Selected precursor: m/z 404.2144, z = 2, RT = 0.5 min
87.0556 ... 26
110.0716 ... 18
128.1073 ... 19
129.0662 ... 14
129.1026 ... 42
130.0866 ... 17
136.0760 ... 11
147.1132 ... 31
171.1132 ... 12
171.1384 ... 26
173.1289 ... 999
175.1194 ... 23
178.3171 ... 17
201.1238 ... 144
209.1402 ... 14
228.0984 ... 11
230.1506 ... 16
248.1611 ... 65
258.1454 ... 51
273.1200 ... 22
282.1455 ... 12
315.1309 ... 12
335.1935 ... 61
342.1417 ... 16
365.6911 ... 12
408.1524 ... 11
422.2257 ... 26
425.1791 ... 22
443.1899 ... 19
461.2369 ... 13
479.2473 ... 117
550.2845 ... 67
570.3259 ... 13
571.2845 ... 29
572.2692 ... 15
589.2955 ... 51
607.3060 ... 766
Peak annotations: 147.11 is y1 +K; 248.16 is y2 +T; 335.19 is y3 +S; 422.23 is y4 +S; 479.25 is y5 +G; 550.28 is y6 +A; 607.31 is y7 +G; 201.12 is b2 +SL; 258.15 is b3 +G; 129.10 is y1-18; 130.09 is y1-17; 461.24 is y5-18; 589.30 is y7-18; 173.13 is a2; 230.15 is a3; 129.07 is int. GA; 171.11 is int. LG; 273.12 is int. GAGS
Putative peptide: SLGAGSSTK 99%
Mods: none; Molecular formula: C32H58N10O14; Calculated monoisotopic mass: 806.4134 Da; Precursor mass error: +1.1 ppm; Intensity explained: 88%; Backbone bonds with an ion: 7 of 8; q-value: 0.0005; Species: Homo sapiens; Precursor neutral mass: 806.414 Da; Cleavage: one end was not made by the enzyme

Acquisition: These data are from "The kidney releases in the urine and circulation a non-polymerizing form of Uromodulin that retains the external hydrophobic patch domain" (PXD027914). This one is from Homo sapiens. Experimental condition: method: Orbitrap Fusion Lumos, trypsin digest, EThcD. The proteins were cleaved with trypsin. The peptide ions were fragmented by HCD.